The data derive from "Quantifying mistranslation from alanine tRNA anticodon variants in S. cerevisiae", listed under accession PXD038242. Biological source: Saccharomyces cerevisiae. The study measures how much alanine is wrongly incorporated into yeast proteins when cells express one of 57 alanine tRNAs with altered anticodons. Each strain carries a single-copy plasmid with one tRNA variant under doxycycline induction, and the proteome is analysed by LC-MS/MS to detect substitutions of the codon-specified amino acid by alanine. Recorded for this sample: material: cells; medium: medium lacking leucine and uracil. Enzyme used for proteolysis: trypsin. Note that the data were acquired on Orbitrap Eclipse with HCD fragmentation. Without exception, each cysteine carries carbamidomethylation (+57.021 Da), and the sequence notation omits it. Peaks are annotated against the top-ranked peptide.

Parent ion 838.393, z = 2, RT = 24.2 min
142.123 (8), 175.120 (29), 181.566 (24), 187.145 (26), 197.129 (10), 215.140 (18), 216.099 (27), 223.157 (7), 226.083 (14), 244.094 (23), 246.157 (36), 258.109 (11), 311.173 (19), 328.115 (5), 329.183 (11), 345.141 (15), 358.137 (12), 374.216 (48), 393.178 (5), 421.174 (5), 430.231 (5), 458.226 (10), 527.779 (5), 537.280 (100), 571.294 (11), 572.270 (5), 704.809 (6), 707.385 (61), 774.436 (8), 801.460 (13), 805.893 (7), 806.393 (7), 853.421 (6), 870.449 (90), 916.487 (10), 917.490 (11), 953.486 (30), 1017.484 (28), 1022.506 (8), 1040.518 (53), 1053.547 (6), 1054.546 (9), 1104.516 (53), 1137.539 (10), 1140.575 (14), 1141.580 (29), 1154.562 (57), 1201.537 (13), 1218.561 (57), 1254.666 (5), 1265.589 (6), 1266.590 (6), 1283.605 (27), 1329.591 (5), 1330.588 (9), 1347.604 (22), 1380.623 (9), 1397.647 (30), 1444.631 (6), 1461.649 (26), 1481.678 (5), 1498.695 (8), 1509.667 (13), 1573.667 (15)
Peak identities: 175.120 [y1], 187.145 [a2], 197.129 [b2-H2O], 215.140 [b2], 216.099 [TN internal], 226.083 [NE-H2O internal], 244.094 [NE internal], 246.157 [y2], 311.173 [b3-H2O], 329.183 [b3], 345.141 [TNE internal], 358.137 [NEN internal], 374.216 [y3], 430.231 [a4], 458.226 [b4], 537.280 [y4], 572.270 [b5], 707.385 [y5], 806.393 [p-CH4SO²⁺], 853.421 [y6-NH3], 870.449 [y6], 953.486 [y7-CH4SO], 1017.484 [y7], 1040.518 [y8-CH4SO], 1104.516 [y8], 1154.562 [y9-CH4SO], 1201.537 [y9-NH3], 1218.561 [y9], 1283.605 [y10-CH4SO], 1329.591 [y10-H2O], 1330.588 [y10-NH3], 1347.604 [y10], 1397.647 [y11-CH4SO], 1444.631 [y11-NH3], 1461.649 [y11], 1498.695 [y12-CH4SO]
Sequence: ITNENSM[Oxidation]YK[Acetyl]YQAR - 99%
Mods: oxidation on M7 and acetylation on K9; Elemental formula: C71H110N20O25S; Theoretical neutral mass: 1674.7672 Da; Share of listed intensity explained: 79%; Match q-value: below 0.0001; Protein's organism: Saccharomyces cerevisiae; Precursor neutral mass: 1674.771 Da; Order taken from the database: I1-T2